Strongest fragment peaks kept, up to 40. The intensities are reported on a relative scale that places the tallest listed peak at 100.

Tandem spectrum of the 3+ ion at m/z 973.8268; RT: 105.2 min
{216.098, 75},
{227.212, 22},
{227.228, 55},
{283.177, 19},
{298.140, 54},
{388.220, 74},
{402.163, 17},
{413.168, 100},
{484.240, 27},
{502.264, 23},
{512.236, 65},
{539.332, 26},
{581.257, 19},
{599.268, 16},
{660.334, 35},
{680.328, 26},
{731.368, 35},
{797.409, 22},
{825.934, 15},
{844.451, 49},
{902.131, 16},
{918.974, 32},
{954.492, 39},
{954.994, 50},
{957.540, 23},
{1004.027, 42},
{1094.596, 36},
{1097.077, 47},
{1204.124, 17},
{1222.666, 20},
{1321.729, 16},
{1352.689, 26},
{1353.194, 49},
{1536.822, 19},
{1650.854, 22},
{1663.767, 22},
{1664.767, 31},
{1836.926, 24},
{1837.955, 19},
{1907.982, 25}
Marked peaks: 216.098 -> b2, 298.140 -> internal PAE, 388.220 -> y4, 413.168 -> internal PAED, 502.264 -> y5, 512.236 -> internal PAEDV, 599.268 -> internal PAEDVS, 660.334 -> y7, 731.368 -> y8, 825.934 -> y16^2, 844.451 -> y9, 902.131 -> y26^3, 918.974 -> y17^2, 954.492 -> y18^2, 954.994 -> y18^2 iso1, 957.540 -> y10, 1004.027 -> y19^2, 1094.596 -> y11, 1097.077 -> y21^2, 1204.124 -> y23^2, 1222.666 -> y12, 1321.729 -> y13, 1352.689 -> y26^2, 1353.194 -> y26^2 iso1, 1536.822 -> y15, 1650.854 -> y16, 1836.926 -> y17, 1907.982 -> y18
Shortlist:
1. SQPAEDVSVVAWNSQVQHILASANPSGK	0.99
Mods: none
Chemical formula: C126H199N37O43
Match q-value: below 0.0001
Protein's organism: Danio rerio
Residues whose order the peaks leave open: S1-Q2, P3-E5, D6-V7, S8-V9, S14-Q15, S22-A23, P25-K28

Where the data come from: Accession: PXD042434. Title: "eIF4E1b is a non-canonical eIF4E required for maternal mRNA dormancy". Organism(s): Danio rerio. Proteolysis: trypsin. Tandem mass spectra were obtained by HCD.